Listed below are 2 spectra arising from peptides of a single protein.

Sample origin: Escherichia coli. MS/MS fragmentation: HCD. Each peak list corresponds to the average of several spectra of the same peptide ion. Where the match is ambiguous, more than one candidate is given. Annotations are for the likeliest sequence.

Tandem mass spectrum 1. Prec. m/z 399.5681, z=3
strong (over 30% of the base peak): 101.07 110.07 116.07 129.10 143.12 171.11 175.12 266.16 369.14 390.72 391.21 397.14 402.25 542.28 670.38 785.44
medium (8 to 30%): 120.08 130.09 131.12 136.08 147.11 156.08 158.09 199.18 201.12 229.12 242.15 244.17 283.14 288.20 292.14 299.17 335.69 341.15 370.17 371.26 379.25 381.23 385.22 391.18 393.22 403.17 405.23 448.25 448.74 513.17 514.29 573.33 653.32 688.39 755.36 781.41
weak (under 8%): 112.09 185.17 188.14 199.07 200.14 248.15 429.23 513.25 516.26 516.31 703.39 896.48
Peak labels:
y1 +P	116.07
y2 +K	244.17
y3 +H	381.23
y6 +GHI	688.39
y7 +P	785.44
y7²⁺	393.22
b2 +IG	171.11
b7	703.39
y8-NH3	896.48
y8-NH3²⁺	448.74
a2	143.12
int QPG	283.14
int PGH	292.14
int GIQ	299.17
int IHK	379.25
int PGHI	405.23
int HIHK	516.31
int PGHIH	542.28
int PGHIHK	670.38
Q immonium	101.07
H immonium	110.07
Sequence: IGIQPGHIHKP
Conf.: 99%

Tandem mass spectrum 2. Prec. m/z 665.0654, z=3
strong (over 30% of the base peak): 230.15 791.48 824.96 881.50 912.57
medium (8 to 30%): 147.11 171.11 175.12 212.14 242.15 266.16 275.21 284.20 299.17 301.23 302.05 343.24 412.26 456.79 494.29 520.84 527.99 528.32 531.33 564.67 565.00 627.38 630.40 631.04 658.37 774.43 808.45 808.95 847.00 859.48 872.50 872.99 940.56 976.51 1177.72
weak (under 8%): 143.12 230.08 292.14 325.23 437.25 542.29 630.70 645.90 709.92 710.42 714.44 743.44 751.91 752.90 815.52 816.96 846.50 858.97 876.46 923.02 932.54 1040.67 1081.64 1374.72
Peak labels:
y1 +R	175.12
y5	531.33
y5²⁺	266.16
y6 +V	630.40
y8 +GK	815.52
y9 +P	912.57
y9²⁺	456.79
y10 +K	1040.67
y10²⁺	520.84
y11 +H	1177.72
y12²⁺ +I	645.90
y13²⁺ +H	714.44
y15²⁺ +PG	791.48
y18²⁺ +GIQ	940.56
y18³⁺	627.38
b2 +IG	171.11
b3 +I	284.20
b4 +Q	412.26
b10	1081.64
y16-H2O²⁺	846.50
y16-NH3²⁺	847.00
a2	143.12
int IQ	242.15
int PGH	292.14
int GIQ	299.17
int PGHIH	542.29
Sequence: IGIQPGHIHKPGKVGIVSR
Conf.: 99%

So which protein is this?
Succinate--CoA ligase [ADP-forming] subunit alpha (sucD, P0AGE9).

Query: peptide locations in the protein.
IGIQPGHIHKP (135-145), IGIQPGHIHKPGKVGIVSR (135-153).

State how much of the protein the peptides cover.
Residue count: 19 covered of 289 total (7%).